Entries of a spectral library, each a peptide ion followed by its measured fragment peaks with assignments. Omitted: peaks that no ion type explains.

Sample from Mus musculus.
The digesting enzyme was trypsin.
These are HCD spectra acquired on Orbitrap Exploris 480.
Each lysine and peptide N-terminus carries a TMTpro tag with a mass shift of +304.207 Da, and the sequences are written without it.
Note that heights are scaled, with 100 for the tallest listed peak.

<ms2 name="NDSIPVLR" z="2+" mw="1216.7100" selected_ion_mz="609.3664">
<productMz>158.09 175.12 271.18 288.20 305.22 310.21 419.26 467.30 484.33 534.29 597.41 603.31 621.32 684.44 706.41 734.41 799.47 930.53</productMz>
<h>8 93 22 8 11 15 7 43 31 27 11 9 48 100 20 65 12 15</h>
<label>"y1-NH3" "y1" "y2-NH3" "y2" "cleaved tag" "internal IPV" "b1" "y4-NH3" "y4" "b2" "y5" "b3-H2O" "b3" "y6" "a4" "b4" "y7" "b6"</label>
</ms2>
Chance of being right: 99%

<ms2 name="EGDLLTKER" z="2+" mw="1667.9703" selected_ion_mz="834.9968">
<productMz>175.12 305.22 434.26 532.35 606.31 825.99 826.49 832.48 837.52 950.60 1046.66 1063.69 1235.74</productMz>
<h>37 26 23 18 45 17 47 11 16 10 10 100 46</h>
<label>"y1" "cleaved tag" "b1" "y6++" "b3" "prec-H2O++" "prec-NH3++" "b5" "y4" "y5" "y6-NH3" "y6" "y8"</label>
</ms2>
Chance of being right: 99%